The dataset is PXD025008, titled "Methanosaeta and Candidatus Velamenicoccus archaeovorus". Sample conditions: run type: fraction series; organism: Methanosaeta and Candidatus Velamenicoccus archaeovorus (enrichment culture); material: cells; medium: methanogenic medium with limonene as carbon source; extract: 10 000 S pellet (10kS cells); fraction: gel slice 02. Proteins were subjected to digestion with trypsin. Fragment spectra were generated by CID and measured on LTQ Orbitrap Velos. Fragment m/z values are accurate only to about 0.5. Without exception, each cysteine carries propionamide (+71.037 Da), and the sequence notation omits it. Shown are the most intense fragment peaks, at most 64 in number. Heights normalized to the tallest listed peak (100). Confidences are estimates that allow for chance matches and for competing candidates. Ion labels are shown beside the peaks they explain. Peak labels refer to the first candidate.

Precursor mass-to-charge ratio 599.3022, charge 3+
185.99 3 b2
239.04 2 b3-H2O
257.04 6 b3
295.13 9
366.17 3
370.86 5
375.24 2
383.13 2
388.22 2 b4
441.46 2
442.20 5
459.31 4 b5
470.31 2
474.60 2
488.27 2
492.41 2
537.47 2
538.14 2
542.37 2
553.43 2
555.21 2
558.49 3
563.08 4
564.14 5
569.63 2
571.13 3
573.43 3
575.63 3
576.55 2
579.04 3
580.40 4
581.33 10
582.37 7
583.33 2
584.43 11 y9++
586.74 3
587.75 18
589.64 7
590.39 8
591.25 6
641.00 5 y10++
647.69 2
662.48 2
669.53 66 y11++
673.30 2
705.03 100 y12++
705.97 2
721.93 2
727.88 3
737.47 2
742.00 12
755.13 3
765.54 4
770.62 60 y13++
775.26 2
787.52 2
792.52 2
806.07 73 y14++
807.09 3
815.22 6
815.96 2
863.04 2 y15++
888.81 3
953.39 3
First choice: ANAMAGLENIALWHER
Conf.: firm
Competing matches: -
PTMs: none | Elemental formula: C78H122N24O23S | Mass error: +0.7 ppm | Bond coverage: 7 of 15 | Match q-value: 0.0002 | Order taken from the database: E8-R16